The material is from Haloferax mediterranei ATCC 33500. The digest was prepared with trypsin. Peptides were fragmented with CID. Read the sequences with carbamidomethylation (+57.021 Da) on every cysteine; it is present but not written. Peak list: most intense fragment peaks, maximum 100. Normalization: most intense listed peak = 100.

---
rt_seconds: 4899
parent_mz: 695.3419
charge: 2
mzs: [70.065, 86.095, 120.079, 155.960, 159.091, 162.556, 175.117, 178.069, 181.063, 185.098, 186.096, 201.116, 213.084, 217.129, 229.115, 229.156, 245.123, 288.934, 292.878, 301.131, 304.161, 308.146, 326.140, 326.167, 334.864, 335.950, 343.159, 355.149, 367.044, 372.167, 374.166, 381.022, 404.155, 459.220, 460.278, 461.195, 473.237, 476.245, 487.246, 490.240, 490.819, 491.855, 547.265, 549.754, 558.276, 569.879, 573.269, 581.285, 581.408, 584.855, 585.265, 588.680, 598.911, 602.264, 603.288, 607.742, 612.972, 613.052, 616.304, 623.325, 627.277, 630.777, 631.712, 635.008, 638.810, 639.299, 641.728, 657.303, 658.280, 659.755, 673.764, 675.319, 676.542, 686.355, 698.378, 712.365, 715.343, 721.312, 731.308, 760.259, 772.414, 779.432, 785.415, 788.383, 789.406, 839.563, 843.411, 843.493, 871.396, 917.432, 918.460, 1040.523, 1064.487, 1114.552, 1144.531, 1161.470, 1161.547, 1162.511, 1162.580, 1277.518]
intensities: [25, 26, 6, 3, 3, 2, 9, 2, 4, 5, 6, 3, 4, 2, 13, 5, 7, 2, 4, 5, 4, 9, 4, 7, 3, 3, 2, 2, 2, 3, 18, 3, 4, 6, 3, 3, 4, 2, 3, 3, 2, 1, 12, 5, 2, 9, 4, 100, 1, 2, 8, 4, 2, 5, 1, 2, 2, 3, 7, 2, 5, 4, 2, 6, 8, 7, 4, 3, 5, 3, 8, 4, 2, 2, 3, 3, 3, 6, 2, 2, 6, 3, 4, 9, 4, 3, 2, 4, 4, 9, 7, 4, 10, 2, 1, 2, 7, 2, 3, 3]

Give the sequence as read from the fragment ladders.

The precursor appears at m/z 695.3419 with charge 2+; its neutral mass is 1388.669 Da.

Start at 19.018 (water plus a proton) and follow the y series from the C-terminus:
y1 175.117: +156.099 = R
y2 304.161: +129.044 = E
y3 490.240: +186.079 = W
y4 547.265: +57.025 = G
y5 675.319: +128.054 = Q
y7 917.432: +242.113 = a gap (could be E + L/I, or N + Q, in either order)
y8 1064.487: +147.055 = F
y9 1161.547: +97.060 = P
The whole peptide (MH+) lies 228.13 above the last y ion, matching a gap (could be D + L/I, or E + V, in either order)

b ions: N-terminus first, starting mass one proton (1.007):
b2 229.115: +228.108 = a gap (could be D + L/I, or E + V, or M + P, in either order)
b3 326.167: +97.052 = P
b4 473.237: +147.070 = F
b ion 843.411: +370.174 = a gap, not read here

Partial sequence: {228.108}PF{242.113}QGWER.

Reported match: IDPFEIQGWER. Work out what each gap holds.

228.108: ID, 228.111 by calculation
242.113: EI, 242.127 by calculation
Peptide mass: 1388.672 Da (calculated).

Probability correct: 99%
What each peak is:
175.117  y1
304.161  y2
490.240  y3
547.265  y4
675.319  y5
917.432  y7
459.220  y7++
1064.487  y8
1161.547  y9
581.285  y9++
638.810  y10++
229.115  b2
326.167  b3
473.237  b4
843.411  b7
657.303  y5-H2O
658.280  y5-NH3
1144.531  y9-NH3
213.084  int. DP
372.167  int. QGW
374.166  int. PFE
70.065  imm(P)
86.095  imm(L/I)
120.079  imm(F)
159.091  imm(W)